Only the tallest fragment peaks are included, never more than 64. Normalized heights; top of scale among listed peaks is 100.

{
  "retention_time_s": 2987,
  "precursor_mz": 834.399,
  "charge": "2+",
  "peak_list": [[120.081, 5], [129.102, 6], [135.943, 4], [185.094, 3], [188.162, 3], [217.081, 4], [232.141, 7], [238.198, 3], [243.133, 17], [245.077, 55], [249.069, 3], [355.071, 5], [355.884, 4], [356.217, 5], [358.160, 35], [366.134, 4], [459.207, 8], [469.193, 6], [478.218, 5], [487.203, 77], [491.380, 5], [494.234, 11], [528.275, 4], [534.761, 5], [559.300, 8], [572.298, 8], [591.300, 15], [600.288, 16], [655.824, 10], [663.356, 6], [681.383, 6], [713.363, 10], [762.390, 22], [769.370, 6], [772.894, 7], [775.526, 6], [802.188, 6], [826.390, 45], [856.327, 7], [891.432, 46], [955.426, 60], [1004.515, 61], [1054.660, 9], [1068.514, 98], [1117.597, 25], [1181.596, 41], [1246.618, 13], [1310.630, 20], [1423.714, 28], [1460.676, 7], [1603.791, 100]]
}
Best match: DELEIIEGM(+15.99)KFDRG - firm, 99%
Matched intensity: 77%; Bonds covered: 9 of 13; Source protein: 60 kDa heat shock protein, mitochondrial (HSPD1, P10809); Stretches of unproven order: D1-E2, M9-K10, F11-D12, R13-G14
Ion assignments:
m/z 120.081: imm. F
m/z 217.081: a2
m/z 232.141: y2
m/z 243.133: int EL
m/z 245.077: b2
m/z 356.217: int LEI
m/z 358.160: b3
m/z 459.207: a4
m/z 469.193: b4-H2O
m/z 478.218: y8 2+
m/z 487.203: b4
m/z 494.234: y4
m/z 534.761: y9 2+
m/z 559.300: y10-CH4SO 2+
m/z 591.300: y10 2+
m/z 600.288: b5
m/z 655.824: y11 2+
m/z 713.363: b6
m/z 762.390: y7-CH4SO
m/z 769.370: y6
m/z 826.390: y7
m/z 891.432: y8-CH4SO
m/z 955.426: y8
m/z 1004.515: y9-CH4SO
m/z 1068.514: y9
m/z 1117.597: y10-CH4SO
m/z 1181.596: y10
m/z 1310.630: y11
m/z 1423.714: y12

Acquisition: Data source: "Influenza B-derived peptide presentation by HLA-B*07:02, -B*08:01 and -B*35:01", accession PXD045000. The biological material was derived from Homo sapiens. Experimental condition: strain: C1R.B*07:02; material: B-lymphoblastoid cells; genotype: transfected with HLA-B*07:02; treatment: uninfected; extract: HLA class I peptides immunopurified with W6/32 antibody; fraction: pool 6. The peptides went into the measurement without being digested by a protease. Data were collected on Q Exactive.